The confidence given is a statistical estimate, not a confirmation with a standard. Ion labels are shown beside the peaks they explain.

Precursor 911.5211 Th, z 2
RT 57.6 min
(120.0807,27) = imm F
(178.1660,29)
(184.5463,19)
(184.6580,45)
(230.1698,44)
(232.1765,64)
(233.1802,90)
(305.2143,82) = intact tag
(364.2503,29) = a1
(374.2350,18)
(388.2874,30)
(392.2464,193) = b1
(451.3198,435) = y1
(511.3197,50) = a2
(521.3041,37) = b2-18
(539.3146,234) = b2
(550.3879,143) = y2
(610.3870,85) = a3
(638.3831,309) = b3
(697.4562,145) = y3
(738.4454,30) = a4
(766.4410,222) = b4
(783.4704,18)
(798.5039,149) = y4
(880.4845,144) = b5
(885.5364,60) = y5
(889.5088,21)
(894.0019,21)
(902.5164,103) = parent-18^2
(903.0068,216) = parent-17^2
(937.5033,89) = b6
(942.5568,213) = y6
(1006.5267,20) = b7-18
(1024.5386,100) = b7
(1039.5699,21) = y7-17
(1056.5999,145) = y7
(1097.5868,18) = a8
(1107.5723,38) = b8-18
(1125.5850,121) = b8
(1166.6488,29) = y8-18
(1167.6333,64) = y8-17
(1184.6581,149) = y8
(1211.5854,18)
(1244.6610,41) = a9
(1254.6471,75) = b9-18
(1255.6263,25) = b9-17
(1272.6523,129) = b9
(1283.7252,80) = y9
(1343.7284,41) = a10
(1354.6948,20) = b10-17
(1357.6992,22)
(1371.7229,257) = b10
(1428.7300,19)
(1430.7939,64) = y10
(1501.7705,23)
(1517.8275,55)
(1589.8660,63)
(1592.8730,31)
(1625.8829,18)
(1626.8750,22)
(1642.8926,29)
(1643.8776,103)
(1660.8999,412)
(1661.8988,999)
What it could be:
1. [TMTpro]-SFVQNGSTFVK[TMTpro] - 99%
Formula: C71[13C]14H134N16[15N]4O23 | Theoretical neutral mass: 1821.0282 Da | Intensity explained: 67% | Bond coverage: 10 of 10 | Protein match: Glycogen debranching enzyme (Agl, F8VPN4) | Protein positions: 1028-1038 | Observed mass: 1821.028 Da

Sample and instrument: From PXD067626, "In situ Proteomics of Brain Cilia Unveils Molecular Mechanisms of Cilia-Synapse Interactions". Material from Mus musculus was analysed. The sample: extract: streptavidin-enriched biotinylated proteins; fraction: fraction 10. The digestion used trypsin. The method of fragmentation was HCD.